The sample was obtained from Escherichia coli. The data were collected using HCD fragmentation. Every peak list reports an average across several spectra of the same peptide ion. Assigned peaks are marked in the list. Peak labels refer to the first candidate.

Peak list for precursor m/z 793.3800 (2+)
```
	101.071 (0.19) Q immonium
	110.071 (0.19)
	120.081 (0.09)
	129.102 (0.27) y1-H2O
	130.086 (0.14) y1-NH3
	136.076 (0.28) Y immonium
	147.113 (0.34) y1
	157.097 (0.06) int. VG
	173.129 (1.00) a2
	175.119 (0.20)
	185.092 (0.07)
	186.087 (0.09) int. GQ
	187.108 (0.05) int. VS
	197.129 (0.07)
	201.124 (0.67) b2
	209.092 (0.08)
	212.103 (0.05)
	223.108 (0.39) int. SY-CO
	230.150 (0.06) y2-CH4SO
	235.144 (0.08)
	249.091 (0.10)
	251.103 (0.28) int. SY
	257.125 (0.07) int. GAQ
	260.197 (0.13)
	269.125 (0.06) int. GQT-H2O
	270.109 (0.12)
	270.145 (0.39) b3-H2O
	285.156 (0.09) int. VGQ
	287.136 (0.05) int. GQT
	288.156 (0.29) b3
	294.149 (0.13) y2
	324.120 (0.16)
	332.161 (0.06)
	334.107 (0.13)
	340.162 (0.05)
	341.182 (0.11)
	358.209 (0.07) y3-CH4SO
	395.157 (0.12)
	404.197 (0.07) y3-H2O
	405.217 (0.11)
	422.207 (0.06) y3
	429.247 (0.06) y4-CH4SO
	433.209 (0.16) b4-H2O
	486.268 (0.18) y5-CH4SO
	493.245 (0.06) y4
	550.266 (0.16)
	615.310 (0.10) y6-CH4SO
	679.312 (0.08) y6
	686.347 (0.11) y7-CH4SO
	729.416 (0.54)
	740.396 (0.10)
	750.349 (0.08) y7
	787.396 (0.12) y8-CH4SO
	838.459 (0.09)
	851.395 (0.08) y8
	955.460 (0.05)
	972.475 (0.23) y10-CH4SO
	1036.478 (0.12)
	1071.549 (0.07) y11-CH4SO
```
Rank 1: TVSYVGQTAEGAQM[+15.9949]K, secure
Modifications: oxidation on M14
Chemical formula: C66H108N18O25S
Matched intensity: 68%
Source protein: Chain length determinant protein (wzzB, P76372)
Order taken from the database: T1-V2, Y4-Q7, E10-G11